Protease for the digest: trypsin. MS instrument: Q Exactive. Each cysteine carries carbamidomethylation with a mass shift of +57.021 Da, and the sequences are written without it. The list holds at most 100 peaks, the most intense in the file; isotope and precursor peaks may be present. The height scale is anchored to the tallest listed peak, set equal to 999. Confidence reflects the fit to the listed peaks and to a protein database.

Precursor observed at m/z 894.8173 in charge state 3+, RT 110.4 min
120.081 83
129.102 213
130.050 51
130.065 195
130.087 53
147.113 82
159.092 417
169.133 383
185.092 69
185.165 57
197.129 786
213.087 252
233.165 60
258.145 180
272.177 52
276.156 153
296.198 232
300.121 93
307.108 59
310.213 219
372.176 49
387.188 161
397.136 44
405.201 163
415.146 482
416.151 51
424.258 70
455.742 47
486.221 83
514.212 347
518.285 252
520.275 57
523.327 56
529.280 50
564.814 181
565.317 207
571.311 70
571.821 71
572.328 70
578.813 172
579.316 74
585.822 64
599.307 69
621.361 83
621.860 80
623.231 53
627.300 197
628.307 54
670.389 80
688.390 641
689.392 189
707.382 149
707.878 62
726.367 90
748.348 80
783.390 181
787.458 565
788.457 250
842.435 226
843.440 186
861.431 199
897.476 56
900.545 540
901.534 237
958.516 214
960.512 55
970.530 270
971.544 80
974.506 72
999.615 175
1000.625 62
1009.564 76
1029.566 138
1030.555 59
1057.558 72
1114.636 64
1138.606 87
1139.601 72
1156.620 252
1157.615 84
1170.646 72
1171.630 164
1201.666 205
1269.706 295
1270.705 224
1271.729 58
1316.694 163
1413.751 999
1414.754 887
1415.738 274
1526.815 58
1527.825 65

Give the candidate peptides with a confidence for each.
VPVINFGDKWIPDSDVIVGIIEEK
Conf.: very high, 99%

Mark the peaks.
120.08 F immonium, 129.10 y1-18, 130.09 y1-17, 147.11 y1, 159.09 W immonium, 169.13 a2, 185.09 internal PD-28, 197.13 b2, 213.09 internal PD, 258.15 y2-18, 276.16 y2, 296.20 b3, 300.12 internal PDS, 310.21 internal PVI, 372.18 internal IEE, 387.19 y3-18, 405.20 y3, 415.15 internal PDSD, 416.15 internal PDSD isotope, 424.26 internal PVIN, 514.21 internal PDSDV, 518.29 y4, 523.33 b5, 578.81 b10(2+), 579.32 b10(2+) isotope, 627.30 internal PDSDVI, 628.31 internal PDSDVI isotope, 670.39 b6, 688.39 y6, 689.39 y6 isotope, 707.38 y13(2+), 707.88 y13(2+) isotope, 787.46 y7, 788.46 y7 isotope, 842.44 b8, 843.44 b8 isotope, 900.55 y8, 970.53 b9, 999.62 y9, 1000.63 y9 isotope, 1114.64 y10, 1138.61 b10-18, 1139.60 b10-18 isotope, 1156.62 b10, 1157.62 b10 isotope, 1201.67 y11, 1269.71 b11, 1270.71 b11 isotope, 1316.69 y12, 1413.75 y13, 1414.75 y13 isotope, 1526.82 y14, 1527.83 y14 isotope